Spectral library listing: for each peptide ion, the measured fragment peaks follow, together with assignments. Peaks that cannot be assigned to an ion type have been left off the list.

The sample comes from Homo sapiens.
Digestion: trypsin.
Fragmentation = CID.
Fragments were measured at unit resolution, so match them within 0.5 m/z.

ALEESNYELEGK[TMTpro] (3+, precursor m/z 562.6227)
	226.2;3 [y1(2+)]
	254.7;3 [y2(2+)]
	314.2;2 [b3]
	319.3;9 [y3(2+)]
	375.8;11 [y4(2+)]
	440.3;6 [y5(2+)]
	443.2;5 [b4]
	451.4;20 [y1]
	452.3;3 [y1 isotope]
	468.7;3 [b8(2+)]
	508.4;100 [y2]
	509.4;12 [y2 isotope]
	521.8;4 [y6(2+)]
	525.3;14 [b9(2+)]
	530.2;3 [b5]
	589.8;35 [b10(2+)]
	618.3;9 [b11(2+)]
	622.4;2 [y8(2+)]
	637.4;18 [y3]
	638.5;3 [y3 isotope]
	644.3;5 [b6]
	686.8;2 [y9(2+)]
	751.4;4 [y10(2+)]
	790.4;2 [b7-NH3]
	807.4;8 [b7]
	808.4;3 [b7 isotope]
	919.4;4 [b8-NH3]
	936.4;25 [b8]
	937.4;10 [b8 isotope]
	1032.5;3 [b9-NH3]
	1049.5;16 [b9]
	1050.5;7 [b9 isotope]
Chance of being right: 99%

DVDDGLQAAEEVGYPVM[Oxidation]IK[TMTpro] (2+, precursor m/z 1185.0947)
	451.4;7 [y1]
	564.4;4 [y2]
	711.5;7 [y3]
	712.5;4 [y3 isotope]
	814.4;4 [b8]
	885.4;4 [b9]
	886.4;3 [b9 isotope]
	907.6;100 [y5]
	908.6;74 [y5 isotope]
	1014.5;4 [b10]
	1070.7;17 [y6]
	1125.5;3 [b11-H2O]
	1126.6;5 [b11-NH3]
	1127.7;64 [y7]
	1143.6;9 [b11]
	1224.6;5 [b12-H2O]
	1225.6;8 [b12-NH3]
	1226.7;15 [y8]
	1227.7;14 [y8 isotope]
	1242.6;16 [b12]
	1282.6;3 [b13-NH3]
	1299.6;7 [b13]
	1355.7;9 [y9]
	1444.7;7 [b14-H2O]
	1445.6;16 [b14-NH3]
	1446.7;6 [b14-NH3 isotope]
	1462.6;29 [b14]
	1484.8;6 [y10]
	1555.8;5 [y11]
	1626.9;3 [y12]
Chance of being right: 99%

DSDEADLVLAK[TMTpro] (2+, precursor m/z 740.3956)
	451.4;83 [y1]
	452.3;6 [y1 isotope]
	518.3;2 [b5]
	522.4;85 [y2]
	523.3;9 [y2 isotope]
	633.2;5 [b6]
	635.5;100 [y3]
	636.4;17 [y3 isotope]
	728.3;5 [b7-H2O]
	731.4;16 [p-H2O(2+)]
	734.5;16 [y4]
	746.2;3 [b7]
	827.4;12 [b8-H2O]
	828.3;3 [b8-H2O isotope]
	845.4;70 [b8]
	846.3;13 [b8 isotope]
	847.7;5 [y5]
	940.5;8 [b9-H2O]
	941.5;2 [b9-H2O isotope]
	958.5;54 [b9]
	959.5;15 [b9 isotope]
	962.7;6 [y6]
	1011.5;8 [b10-H2O]
	1029.5;61 [b10]
	1030.4;15 [b10 isotope]
	1033.7;2 [y7]
Chance of being right: 99%

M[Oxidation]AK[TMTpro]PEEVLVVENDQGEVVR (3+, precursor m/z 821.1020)
	373.3;16 [y3]
	502.4;10 [y4]
	553.3;20 [b7(2+)]
	559.3;31 [y5]
	560.3;12 [y5 isotope]
	609.9;50 [b8(2+)]
	651.4;31 [b3]
	652.4;10 [b3 isotope]
	659.4;87 [b9(2+)]
	687.4;13 [y6]
	708.9;54 [b10(2+)]
	772.4;11 [y18(3+)]
	773.4;32 [b11(2+)]
	785.5;15 [y7-NH3]
	802.5;21 [y7]
	916.5;42 [y8]
	917.5;26 [y8 isotope]
	952.0;18 [b14(2+)]
	1028.5;12 [y9-NH3]
	1045.0;15 [b16(2+)]
	1045.5;81 [y9]
	1095.1;28 [b17(2+)]
	1144.2;32 [b18(2+)]
	1144.6;100 [y10]
	1243.6;25 [y11]
	1244.7;14 [y11 isotope]
	1356.8;12 [y12]
	1357.8;11 [y12 isotope]
Chance of being right: 99%